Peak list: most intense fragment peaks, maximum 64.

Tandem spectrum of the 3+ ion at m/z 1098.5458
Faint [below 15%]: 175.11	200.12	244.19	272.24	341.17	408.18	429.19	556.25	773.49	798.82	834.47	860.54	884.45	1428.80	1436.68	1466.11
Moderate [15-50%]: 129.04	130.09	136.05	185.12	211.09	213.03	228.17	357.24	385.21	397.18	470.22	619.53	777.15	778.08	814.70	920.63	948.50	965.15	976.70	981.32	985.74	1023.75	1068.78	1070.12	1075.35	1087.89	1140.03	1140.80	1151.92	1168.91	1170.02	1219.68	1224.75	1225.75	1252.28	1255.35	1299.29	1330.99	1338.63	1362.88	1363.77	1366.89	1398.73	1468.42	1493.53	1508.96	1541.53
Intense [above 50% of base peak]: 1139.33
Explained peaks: {"y23++": 1299.29, "y28++": 1541.53, "y21++": 1151.92, "a2": 185.12, "y24++": 1362.88, "b4": 385.21, "b2": 213.03, "y25++": 1398.73, "b25++": 1338.63, "y8": 948.50, "y18++": 981.32, "a5": 470.22, "a4": 357.24, "y5": 619.53, "y2": 272.24, "y1": 175.11}
Proposed sequence: IVGDLAQFM[+15.9949]VQN[+0.9840]GLSRAEAEAQAEELSFPR
Chance of being right: 0.70
Also possible: IVGDLAQFM[+15.9949]VQNGLSRAEAEAQ[+0.9840]AEELSFPR, probability 0.10; IVGDLAQFM[+15.9949]VQ[+0.9840]NGLSRAEAEAQAEELSFPR, probability 0.05; something else, probability 0.15
Neutral mass: 3292.616 Da

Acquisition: Cleaved with trypsin. The fragmentation method was HCD, and the measurements were made on Orbitrap Fusion. Fragments were measured at unit resolution, so match them within 0.5 m/z.